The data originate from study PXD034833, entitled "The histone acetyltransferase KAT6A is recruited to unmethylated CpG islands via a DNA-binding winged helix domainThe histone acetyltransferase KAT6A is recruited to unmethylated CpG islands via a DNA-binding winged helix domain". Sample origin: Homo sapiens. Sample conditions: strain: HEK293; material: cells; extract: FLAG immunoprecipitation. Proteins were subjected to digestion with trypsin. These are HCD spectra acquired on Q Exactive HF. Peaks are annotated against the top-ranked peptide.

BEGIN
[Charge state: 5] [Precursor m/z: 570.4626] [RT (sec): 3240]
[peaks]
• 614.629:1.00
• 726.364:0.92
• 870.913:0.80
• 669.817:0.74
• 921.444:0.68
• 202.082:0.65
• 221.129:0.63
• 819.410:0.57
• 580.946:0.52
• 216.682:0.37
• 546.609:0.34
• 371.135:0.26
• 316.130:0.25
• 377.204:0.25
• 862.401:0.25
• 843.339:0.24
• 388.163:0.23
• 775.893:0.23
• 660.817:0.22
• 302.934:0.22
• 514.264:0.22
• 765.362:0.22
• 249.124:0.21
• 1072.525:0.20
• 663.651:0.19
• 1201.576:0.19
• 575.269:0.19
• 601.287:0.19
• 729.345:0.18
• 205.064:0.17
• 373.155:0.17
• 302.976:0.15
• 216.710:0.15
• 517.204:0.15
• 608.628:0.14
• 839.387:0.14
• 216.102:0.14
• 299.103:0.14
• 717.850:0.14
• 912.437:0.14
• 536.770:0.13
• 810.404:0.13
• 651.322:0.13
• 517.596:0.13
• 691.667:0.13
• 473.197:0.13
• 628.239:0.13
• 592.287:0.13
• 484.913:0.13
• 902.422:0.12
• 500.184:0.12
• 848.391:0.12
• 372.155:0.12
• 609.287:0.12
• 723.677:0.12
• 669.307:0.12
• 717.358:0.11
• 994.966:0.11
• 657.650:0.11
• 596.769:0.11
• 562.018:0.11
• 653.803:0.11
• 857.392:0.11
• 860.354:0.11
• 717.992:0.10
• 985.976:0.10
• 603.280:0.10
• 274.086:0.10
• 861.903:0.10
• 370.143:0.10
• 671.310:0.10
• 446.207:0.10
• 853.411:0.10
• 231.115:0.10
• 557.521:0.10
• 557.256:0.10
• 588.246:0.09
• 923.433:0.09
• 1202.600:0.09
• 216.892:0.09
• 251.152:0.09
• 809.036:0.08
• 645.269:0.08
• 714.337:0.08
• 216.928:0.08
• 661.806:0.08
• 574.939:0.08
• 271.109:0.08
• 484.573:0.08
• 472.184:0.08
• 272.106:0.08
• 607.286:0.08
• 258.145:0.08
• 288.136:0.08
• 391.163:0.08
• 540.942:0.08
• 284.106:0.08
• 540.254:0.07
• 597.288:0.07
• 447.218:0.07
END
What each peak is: b2+ at 202.082, int(TC) at 205.064, y4-NH3++ at 249.124, int(LH) at 251.152, y2-H2O+ at 258.145, int(WE-CO) at 288.136, int(WE) at 316.130, b3-NH3+ at 371.135, y3+ at 377.204, b3+ at 388.163, int(TCSV) at 391.163, y12+++ at 484.573, b4-NH3+ at 500.184, y4+ at 514.264, b4+ at 517.204, y13+++ at 517.596, y9++ at 536.770, y14+++ at 546.609, y15+++ at 580.946, b5+ at 588.246, y10-H2O++ at 592.287, y10++ at 601.287, y16+++ at 614.629, b6-NH3+ at 628.239, b6+ at 645.269, y5+ at 651.322, y11-H2O++ at 660.817, y17+++ at 663.651, y11++ at 669.817, y12-H2O++ at 717.358, y12-NH3++ at 717.850, y12++ at 726.364, y6+ at 765.362, y13++ at 775.893, y14-H2O++ at 810.404, y14++ at 819.410, b8-NH3+ at 843.339, b8+ at 860.354, y15-H2O++ at 861.903, y15-NH3++ at 862.401, y15++ at 870.913, y7+ at 902.422, y16-H2O++ at 912.437, y16++ at 921.444, y17-H2O++ at 985.976, y17++ at 994.966, y9+ at 1072.525, y10+ at 1201.576
First choice: SNWEAGNTFTCSVLHEGLHNHHTEK
Conf.: confident
Share of listed intensity explained: 65%
Bonds covered: 19 of 24
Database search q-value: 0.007
Order not fixed by the main ion series: S1-N2, N7-T8, G17-L18, T23-K25